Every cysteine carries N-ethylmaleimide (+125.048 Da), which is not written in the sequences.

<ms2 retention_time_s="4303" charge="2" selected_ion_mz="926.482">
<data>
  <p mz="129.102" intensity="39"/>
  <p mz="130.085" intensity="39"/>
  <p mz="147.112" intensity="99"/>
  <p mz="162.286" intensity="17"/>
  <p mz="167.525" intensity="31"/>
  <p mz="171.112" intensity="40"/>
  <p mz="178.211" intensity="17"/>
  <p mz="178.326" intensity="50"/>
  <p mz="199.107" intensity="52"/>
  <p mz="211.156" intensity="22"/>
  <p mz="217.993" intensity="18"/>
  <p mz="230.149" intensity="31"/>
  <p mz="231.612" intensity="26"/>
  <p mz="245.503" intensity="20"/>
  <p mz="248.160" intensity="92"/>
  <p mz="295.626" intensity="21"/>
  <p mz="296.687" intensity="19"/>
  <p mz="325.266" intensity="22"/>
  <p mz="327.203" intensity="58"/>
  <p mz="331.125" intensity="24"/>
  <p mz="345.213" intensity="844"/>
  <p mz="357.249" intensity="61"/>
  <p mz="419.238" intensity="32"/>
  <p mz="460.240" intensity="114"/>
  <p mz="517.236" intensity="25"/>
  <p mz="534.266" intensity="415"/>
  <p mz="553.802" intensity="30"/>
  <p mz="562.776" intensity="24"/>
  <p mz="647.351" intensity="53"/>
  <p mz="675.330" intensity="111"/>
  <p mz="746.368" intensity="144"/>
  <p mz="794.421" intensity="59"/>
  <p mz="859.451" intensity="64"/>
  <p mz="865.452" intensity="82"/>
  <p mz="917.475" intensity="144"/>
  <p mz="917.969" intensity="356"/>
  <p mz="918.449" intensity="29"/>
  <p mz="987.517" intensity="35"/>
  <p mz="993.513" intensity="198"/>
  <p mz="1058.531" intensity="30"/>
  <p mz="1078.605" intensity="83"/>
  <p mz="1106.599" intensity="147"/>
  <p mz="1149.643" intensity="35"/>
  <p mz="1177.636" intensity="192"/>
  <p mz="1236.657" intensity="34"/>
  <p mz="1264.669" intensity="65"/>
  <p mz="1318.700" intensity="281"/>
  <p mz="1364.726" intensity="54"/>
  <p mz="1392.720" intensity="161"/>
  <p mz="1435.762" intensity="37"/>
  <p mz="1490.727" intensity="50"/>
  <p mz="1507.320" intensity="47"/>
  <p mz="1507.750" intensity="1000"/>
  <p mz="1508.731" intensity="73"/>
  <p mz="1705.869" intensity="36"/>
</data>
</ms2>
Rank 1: RVYDLFAQIASQDPTK 0.99
Molecular formula: C83H130N22O26
Monoisotopic mass: 1850.9527 Da
Matched intensity: 89%
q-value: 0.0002
Observed mass: 1850.949 Da
Order not shown by the fragments: R1-Y3
Fragment matches:
m/z 147.112: y1
m/z 248.160: y2
m/z 345.213: y3
m/z 460.240: y4
m/z 675.330: y6
m/z 746.368: y7
m/z 859.451: y8
m/z 987.517: y9
m/z 1318.700: y12
m/z 419.238: b3
m/z 534.266: b4
m/z 647.351: b5
m/z 794.421: b6
m/z 865.452: b7
m/z 993.513: b8
m/z 1106.599: b9
m/z 553.802: b9(2+)
m/z 1177.636: b10
m/z 1264.669: b11
m/z 1392.720: b12
m/z 1507.750: b13
m/z 129.102: y1-H2O
m/z 130.085: y1-NH3
m/z 230.149: y2-H2O
m/z 327.203: y3-H2O
m/z 517.236: b4-NH3
m/z 1490.727: b13-NH3
m/z 1078.605: a9
m/z 1149.643: a10
m/z 1364.726: a12
m/z 917.475: prec-H2O(2+)
m/z 917.969: prec-NH3(2+)
m/z 171.112: int PT-CO
m/z 199.107: int PT
m/z 331.125: int SQD

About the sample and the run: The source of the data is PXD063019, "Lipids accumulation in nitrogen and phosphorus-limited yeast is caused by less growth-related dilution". The study's record names Yarrowia lipolytica and Rhodotorula toruloides. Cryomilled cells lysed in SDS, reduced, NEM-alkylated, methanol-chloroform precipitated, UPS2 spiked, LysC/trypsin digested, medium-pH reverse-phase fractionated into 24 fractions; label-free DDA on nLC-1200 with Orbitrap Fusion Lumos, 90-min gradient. Sample details: strain: IFO0880; material: cells; method: label-free data-dependent acquisition, Orbitrap Fusion Lumos. Digest: trypsin. For these spectra the fragmentation method was HCD.